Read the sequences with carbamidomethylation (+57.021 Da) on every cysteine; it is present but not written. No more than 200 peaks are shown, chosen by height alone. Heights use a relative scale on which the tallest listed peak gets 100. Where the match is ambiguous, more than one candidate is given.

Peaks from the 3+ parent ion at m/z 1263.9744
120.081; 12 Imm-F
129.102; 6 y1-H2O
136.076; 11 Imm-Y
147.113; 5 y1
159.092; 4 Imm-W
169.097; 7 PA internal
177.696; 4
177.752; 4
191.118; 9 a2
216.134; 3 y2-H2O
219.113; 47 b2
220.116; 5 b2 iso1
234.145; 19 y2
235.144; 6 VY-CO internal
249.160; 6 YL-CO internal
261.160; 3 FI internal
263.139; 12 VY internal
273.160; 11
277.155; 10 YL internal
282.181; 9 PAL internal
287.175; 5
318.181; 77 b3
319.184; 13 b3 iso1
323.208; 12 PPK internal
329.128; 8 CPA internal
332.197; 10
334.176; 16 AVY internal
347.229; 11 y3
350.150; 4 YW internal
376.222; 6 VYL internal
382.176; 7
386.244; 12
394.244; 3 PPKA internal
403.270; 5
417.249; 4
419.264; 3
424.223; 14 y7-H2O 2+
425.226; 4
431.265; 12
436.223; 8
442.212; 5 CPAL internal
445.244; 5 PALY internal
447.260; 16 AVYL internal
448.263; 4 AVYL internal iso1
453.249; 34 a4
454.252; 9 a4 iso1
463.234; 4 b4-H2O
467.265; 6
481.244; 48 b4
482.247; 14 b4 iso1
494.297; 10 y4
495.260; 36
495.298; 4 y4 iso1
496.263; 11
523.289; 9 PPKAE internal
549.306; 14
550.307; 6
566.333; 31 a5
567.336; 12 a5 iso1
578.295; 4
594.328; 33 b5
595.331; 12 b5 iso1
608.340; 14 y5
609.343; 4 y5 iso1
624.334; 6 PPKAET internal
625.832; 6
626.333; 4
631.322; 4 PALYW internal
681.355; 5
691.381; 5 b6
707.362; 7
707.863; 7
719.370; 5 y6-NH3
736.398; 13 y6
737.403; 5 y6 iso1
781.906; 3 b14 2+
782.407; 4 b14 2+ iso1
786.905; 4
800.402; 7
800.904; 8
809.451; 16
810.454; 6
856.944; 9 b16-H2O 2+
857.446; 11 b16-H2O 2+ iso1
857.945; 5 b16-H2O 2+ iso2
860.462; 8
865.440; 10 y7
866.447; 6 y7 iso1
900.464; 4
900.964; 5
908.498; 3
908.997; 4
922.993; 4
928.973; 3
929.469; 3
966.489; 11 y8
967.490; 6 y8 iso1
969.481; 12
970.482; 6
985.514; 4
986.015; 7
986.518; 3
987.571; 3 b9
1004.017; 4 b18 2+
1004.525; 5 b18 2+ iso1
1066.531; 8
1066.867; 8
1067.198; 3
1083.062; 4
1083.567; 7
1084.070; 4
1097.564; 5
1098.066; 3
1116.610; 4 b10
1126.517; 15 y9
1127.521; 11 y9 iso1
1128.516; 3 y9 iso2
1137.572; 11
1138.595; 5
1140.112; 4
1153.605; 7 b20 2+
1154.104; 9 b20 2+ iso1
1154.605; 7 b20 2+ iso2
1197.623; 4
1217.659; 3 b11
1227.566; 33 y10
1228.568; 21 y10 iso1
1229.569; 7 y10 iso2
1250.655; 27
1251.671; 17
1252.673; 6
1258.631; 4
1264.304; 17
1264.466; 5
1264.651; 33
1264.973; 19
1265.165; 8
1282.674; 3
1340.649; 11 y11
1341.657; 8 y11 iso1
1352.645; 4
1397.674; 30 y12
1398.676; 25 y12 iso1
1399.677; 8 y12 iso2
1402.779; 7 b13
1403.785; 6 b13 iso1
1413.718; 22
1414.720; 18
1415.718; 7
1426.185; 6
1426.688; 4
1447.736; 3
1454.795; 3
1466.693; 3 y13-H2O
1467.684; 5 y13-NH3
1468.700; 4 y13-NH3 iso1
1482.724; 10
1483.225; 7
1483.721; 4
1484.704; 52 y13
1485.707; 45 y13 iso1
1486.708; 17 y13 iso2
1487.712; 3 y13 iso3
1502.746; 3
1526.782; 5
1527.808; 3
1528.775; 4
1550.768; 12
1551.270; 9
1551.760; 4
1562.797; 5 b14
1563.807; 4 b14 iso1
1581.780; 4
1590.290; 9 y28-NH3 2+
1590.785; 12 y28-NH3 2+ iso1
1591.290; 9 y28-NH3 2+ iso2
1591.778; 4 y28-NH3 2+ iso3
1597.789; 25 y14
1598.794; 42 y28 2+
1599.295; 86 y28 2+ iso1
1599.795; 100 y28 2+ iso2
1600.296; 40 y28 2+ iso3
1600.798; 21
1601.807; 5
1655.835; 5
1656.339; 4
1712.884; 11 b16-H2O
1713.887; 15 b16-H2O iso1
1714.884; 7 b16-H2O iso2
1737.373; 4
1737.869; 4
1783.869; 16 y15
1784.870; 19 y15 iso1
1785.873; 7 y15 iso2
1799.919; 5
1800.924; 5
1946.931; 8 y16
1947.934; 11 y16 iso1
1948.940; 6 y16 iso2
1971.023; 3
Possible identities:
1. FAVYLPPKAETGKCPALYWLSGLTCTEQNFISK - 0.99
Calculated mass: 3788.8946 Da
Precursor error: +1.8 ppm
Bond coverage: 26 of 32
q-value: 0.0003
Protein match: S-formylglutathione hydrolase (ESD, P10768)
Protein positions: 32-64
Neutral mass: 3788.901 Da

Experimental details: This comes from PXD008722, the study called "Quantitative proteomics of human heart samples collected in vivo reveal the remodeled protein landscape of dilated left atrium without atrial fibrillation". The sample under study is from Homo sapiens. Sample conditions: material: right atrium biopsy; clinical group: mitral valve regurgitation; fraction: 6. Digested with trypsin. Spectra from Q Exactive, fragmentation method HCD.